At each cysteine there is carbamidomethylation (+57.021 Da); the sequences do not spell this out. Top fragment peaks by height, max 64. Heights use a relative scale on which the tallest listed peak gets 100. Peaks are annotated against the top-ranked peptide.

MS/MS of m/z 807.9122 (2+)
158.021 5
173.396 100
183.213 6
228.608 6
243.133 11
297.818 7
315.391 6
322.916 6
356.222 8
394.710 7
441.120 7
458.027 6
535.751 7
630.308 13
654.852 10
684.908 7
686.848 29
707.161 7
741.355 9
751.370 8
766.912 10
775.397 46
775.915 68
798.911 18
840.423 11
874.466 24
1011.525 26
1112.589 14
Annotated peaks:
* 243.133 = b2
* 356.222 = b3
* 630.308 = y11²⁺
* 654.852 = y12-CH4SO²⁺
* 686.848 = y12²⁺
* 741.355 = b6
* 751.370 = y13²⁺
* 775.397 = y7
* 775.915 = precursor-CH4SO²⁺
* 798.911 = precursor-H2O²⁺
* 840.423 = b7
* 874.466 = y8
* 1011.525 = y9
* 1112.589 = y10
Call: IELM[Oxidation]THVGLTEAER - 99%
Modifications: oxidation on M4
Elemental formula: C68H115N19O24S
Precursor error: +1.0 ppm
Explained intensity: 61%
Backbone bonds with an ion: 7 of 13
Protein's organism: Ferrimicrobium acidiphilum
Neutral mass: 1613.810 Da
Order not shown by the fragments: G8-R14

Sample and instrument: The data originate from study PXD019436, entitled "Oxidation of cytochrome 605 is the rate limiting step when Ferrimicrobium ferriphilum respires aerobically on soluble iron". The sample material stems from Ferrimicrobium acidiphilum DSM 19497. Recorded for this sample: run type: fraction series; strain: DSM 19497; material: cells; fraction: basic reverse phase fraction 10. Peptides were generated by digestion with trypsin. MS instrument: Orbitrap Fusion | fragmentation: HCD.